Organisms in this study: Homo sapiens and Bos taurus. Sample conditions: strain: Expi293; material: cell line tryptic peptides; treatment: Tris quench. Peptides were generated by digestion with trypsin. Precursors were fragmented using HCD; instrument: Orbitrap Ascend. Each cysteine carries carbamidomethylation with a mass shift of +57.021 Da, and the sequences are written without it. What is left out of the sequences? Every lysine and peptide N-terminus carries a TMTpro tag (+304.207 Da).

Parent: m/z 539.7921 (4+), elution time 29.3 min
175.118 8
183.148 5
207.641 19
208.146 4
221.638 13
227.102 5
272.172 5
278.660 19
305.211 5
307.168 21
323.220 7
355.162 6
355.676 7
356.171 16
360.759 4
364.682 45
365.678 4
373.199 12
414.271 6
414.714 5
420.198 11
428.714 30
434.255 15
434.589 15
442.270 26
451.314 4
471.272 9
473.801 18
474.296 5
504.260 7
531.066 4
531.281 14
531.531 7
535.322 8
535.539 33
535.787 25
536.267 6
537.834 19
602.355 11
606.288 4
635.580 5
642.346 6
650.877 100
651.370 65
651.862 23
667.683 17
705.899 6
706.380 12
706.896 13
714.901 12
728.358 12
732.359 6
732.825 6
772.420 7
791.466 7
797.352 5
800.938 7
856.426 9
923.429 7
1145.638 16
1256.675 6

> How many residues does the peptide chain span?
Number of residues: 13.

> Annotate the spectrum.
m/z 175.118: y1 +R
m/z 360.759: y3^2+ +LK
m/z 473.801: y5^2+ +PE
m/z 537.834: y6^2+ +Q
m/z 602.355: y7^2+ +E
m/z 650.877: y8^2+ +P
m/z 434.255: y8^3+
m/z 714.901: y9^2+ +Q
m/z 772.420: y10^2+ +D
m/z 800.938: y11^2+ +G
m/z 442.270: b1 +H
m/z 221.638: b1^2+
m/z 278.660: b2^2+ +N
m/z 307.168: b3^2+ +G
m/z 728.358: b4 +D
m/z 364.682: b4^2+
m/z 856.426: b5 +Q
m/z 428.714: b5^2+
m/z 705.899: y9-H2O^2+
m/z 706.380: y9-NH3^2+
m/z 355.676: b4-H2O^2+
m/z 356.171: b4-NH3^2+
m/z 420.198: b5-NH3^2+
m/z 414.271: a1
m/z 535.539: precursor-NH3^4+
m/z 227.102: int. PE
m/z 355.162: int. QPE
m/z 305.211: intact tag
m/z 434.589: y8^3+ iso1
m/z 535.787: precursor-NH3^4+ iso1

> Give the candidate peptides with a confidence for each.
* HNGDQPEQPELKR - high

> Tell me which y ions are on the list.
y1, y3, y5, y6, y7, y8, y9, y10 and y11.

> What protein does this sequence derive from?
Forkhead box protein K2 (FOXK2, Q01167, Homo sapiens), residues 619 to 631.